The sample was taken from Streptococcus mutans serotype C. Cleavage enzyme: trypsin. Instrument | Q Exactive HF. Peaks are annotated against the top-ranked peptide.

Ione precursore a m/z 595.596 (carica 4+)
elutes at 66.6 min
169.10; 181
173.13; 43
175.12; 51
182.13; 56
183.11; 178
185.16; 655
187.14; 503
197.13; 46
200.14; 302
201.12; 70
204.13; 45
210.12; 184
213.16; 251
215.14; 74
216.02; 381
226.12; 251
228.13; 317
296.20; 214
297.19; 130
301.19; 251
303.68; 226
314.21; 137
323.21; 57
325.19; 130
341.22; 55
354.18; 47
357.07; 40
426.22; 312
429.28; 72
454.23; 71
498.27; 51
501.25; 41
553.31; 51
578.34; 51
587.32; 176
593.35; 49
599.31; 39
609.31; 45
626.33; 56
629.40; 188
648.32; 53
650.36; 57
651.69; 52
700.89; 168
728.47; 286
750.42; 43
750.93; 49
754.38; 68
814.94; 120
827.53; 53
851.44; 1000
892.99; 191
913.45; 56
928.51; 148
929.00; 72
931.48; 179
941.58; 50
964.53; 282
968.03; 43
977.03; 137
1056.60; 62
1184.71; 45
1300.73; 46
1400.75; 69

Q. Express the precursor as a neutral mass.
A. It is 2378.355 Da, since (m/z − 1.00728) × 4 gives that value.

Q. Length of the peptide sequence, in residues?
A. Residues: 23.

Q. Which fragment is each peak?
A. y3 = 301.19, y4 = 429.28, y6 = 629.40, y7 = 728.47, y8 = 827.53, y9 = 941.58, y10 = 1056.60, y11 = 1184.71, y12^2 = 650.36, y13 = 1400.75, y13^2 = 700.89, y14^2 = 750.42, y15^2 = 814.94, y17^2 = 892.99, y18^2 = 928.51, y19^2 = 977.03, y19^3 = 651.69, b2 = 213.16, b3 = 314.21, y19-H2O^2 = 968.03, b3-H2O = 296.20, a2 = 185.16, int PAG = 226.12, int AGV = 228.13, int PAGV = 325.19, int PAGVE = 454.23, y14^2 M+1 = 750.93

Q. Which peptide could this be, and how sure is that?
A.
* VITLPAGVEVTN(+0.98)KDNVVTVKGPK	95%

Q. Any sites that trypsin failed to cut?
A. 2, on the C-terminal side of K13 and K20.

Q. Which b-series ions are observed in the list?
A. b2 and b3.

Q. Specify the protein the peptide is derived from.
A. Large ribosomal subunit protein uL6 (rplF, Q8DS28), residues 8 to 30.